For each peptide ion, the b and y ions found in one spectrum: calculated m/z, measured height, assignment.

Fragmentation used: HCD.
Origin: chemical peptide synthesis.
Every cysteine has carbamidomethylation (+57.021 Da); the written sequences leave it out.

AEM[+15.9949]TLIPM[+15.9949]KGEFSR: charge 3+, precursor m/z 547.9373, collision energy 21
175.119,1% [y1]  201.087,29% [b2]
262.151,1% [y2]  348.122,12% [b3]
362.193,2% [y6(2+)]  409.219,2% [y3]
435.711,1% [y7(2+)]  449.170,5% [b4]
484.237,100% [y8(2+)]  524.264,11% [b9(2+)]
540.779,52% [y9(2+)]  552.775,1% [b10(2+)]
562.254,13% [b5]  595.283,5% [y5]
597.321,18% [y10(2+)]  617.296,1% [b11(2+)]
647.845,51% [y11(2+)]  675.338,12% [b6]
721.363,71% [y12(2+)]  723.378,1% [y6]
785.884,2% [y13(2+)]  919.426,1% [b8]
967.467,3% [y8]

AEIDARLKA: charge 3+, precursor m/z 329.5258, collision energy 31
201.087,13% [b2]  218.150,9% [y2]
244.171,4% [y4(2+)]  279.690,10% [y5(2+)]
337.203,4% [y6(2+)]  487.335,11% [y4]
558.372,44% [y5]  673.399,100% [y6]
786.483,2% [y7]

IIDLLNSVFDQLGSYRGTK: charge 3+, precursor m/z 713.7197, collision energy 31
147.113,6% [y1]  227.175,30% [b2]
342.202,53% [b3]  455.286,12% [b4]
624.346,6% [y5]  685.857,6% [y12(2+)]
711.378,4% [y6]  729.373,16% [y13(2+)]
768.400,15% [y7]  786.394,40% [y14(2+)]
842.936,36% [y15(2+)]  881.484,9% [y8]
899.478,18% [y16(2+)]  956.992,100% [y17(2+)]
1009.543,14% [y9]  1013.534,18% [y18(2+)]
1124.569,9% [y10]  1271.638,12% [y11]
1457.738,5% [y13]

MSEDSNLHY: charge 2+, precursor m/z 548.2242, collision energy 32
182.081,6% [y1]  219.080,31% [b2]
319.140,100% [y2]  348.122,2% [b3]
432.224,15% [y3]  463.149,2% [b4]
482.704,1% [y8(2+)]  546.267,9% [y4]
633.299,27% [y5]  748.326,42% [y6]
777.308,1% [b7]  877.369,37% [y7]
964.401,79% [y8]

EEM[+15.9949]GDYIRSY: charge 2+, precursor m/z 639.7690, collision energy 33
182.081,8% [y1]  259.092,7% [b2]
269.113,10% [y2]  351.184,1% [y5(2+)]
406.128,3% [b3]  425.214,51% [y3]
510.726,4% [y8(2+)]  538.298,41% [y4]
701.362,82% [y5]  816.389,27% [y6]
873.410,100% [y7]  1020.445,16% [y8]
1149.488,1% [y9]

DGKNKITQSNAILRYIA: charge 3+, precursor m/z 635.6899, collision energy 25
173.056,2% [b2]  203.139,7% [y2]
301.151,4% [b3]  328.690,1% [b6(2+)]
366.202,2% [y3]  374.739,5% [y6(2+)]
379.214,3% [b7(2+)]  410.258,1% [y7(2+)]
415.194,3% [b4]  443.243,9% [b8(2+)]
467.279,1% [y8(2+)]  486.759,12% [b9(2+)]
510.795,3% [y9(2+)]  522.303,18% [y4]
543.289,4% [b5]  543.781,22% [b10(2+)]
574.825,4% [y10(2+)]  579.299,43% [b11(2+)]
625.349,3% [y11(2+)]  635.388,100% [y5]
635.841,37% [b12(2+)]  656.373,9% [b6]
692.383,4% [b13(2+)]  745.938,3% [y13(2+)]
748.472,42% [y6]  757.420,5% [b7]
770.434,7% [b14(2+)]  802.960,15% [y14(2+)]
819.509,26% [y7]  851.965,23% [b15(2+)]
867.007,1% [y15(2+)]  885.479,4% [b8]
908.507,9% [b16(2+)]  933.552,10% [y8]
972.511,2% [b9]  1020.584,15% [y9]
1086.554,1% [b10]  1148.642,2% [y10]
1157.591,2% [b11]  1249.690,1% [y11]

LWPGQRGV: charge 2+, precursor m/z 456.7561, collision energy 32
118.086,1% [y1]  175.108,1% [y2]
300.171,9% [b2]  307.174,31% [y6(2+)]
331.209,1% [y3]  397.223,1% [b3]
398.217,1% [b7(2+)]  400.214,1% [y7(2+)]
454.245,1% [b4]  459.267,3% [y4]
516.289,19% [y5]  613.342,100% [y6]
799.421,1% [y7]